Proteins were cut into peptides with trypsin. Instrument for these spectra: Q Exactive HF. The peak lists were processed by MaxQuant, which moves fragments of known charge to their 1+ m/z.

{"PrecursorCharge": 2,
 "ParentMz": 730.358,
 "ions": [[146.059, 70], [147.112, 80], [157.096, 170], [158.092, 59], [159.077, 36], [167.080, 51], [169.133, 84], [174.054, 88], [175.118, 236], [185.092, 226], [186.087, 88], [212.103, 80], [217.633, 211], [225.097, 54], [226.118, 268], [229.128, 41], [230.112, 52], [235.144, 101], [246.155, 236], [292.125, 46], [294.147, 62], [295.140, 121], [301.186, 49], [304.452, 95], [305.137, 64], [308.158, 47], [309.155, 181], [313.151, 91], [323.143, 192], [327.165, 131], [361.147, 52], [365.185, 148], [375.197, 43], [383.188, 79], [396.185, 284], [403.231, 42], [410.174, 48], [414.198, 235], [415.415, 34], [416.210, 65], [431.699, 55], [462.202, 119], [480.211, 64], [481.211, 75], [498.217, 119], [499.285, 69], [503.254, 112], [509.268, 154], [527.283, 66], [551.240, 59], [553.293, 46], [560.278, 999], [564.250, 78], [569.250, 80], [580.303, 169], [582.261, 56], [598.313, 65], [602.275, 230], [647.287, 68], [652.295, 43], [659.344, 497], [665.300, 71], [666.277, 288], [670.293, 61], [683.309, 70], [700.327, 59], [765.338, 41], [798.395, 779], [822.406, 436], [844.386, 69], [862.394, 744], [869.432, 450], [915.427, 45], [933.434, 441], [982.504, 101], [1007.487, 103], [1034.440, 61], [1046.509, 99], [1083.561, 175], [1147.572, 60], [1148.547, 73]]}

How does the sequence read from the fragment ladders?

The precursor's neutral mass is 1458.701 Da, given m/z 730.358 and charge 2+.

The y-ion series, read from the C-terminus, with a start of 19.018 (water plus a proton):
y1 147.112: +128.094 = K
y2 294.147: +147.035 = M(+15.99)
y3 365.185: +71.038 = A
y4 480.211: +115.026 = D
y? 666.277: +186.066 = a gap that fits W, or A + D, or E + G (order open)
y? 765.338: +99.061 = V
y? 862.394: +97.056 = P
y? 933.434: +71.040 = A
y? 1046.509: +113.075 = L/I
y? 1147.572: +101.063 = T
Last y ion to MH+: 312.14 = residues left unassigned

b fragments, read from the N-terminus, starting with one proton (1.007):
b2 185.092: +184.085 = a gap that fits P + S (order open)
b3 313.151: +128.059 = Q
b4 414.198: +101.047 = T
b5 527.283: +113.085 = L/I
b6 598.313: +71.030 = A

Result: <184.085>QTLAPV<186.066>DAM[Oxidation]K, incomplete where a mass is shown. L stands for leucine or isoleucine, which have the same mass.

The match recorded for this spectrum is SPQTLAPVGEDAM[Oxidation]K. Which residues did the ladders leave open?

184.085 = SP (calculated 184.085)
186.066 = GE (calculated 186.064)
The peptide's calculated mass is 1458.702 Da.

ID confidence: almost certain, 99%
Peaks accounted for: 147.112 -> y1; 157.096 -> a2; 167.080 -> b2-H2O; 185.092 -> b2; 294.147 -> y2; 295.140 -> b3-H2O; 301.186 -> y3-CH4SO; 309.155 -> int(PQT-H2O); 313.151 -> b3; 327.165 -> int(PQT); 365.185 -> y3; 396.185 -> b4-H2O; 414.198 -> b4; 416.210 -> y4-CH4SO; 431.699 -> y8²⁺; 462.202 -> y4-H2O; 480.211 -> y4; 498.217 -> int(PVGED); 499.285 -> a5; 509.268 -> b5-H2O; 527.283 -> b5; 580.303 -> b6-H2O; 598.313 -> b6; 602.275 -> y6-CH4SO; 666.277 -> y6; 765.338 -> y7; 798.395 -> y8-CH4SO; 844.386 -> y8-H2O; 862.394 -> y8; 869.432 -> y9-CH4SO; 915.427 -> y9-H2O; 933.434 -> y9; 1046.509 -> y10; 1083.561 -> y11-CH4SO; 1147.572 -> y11; 1148.547 -> b12-H2O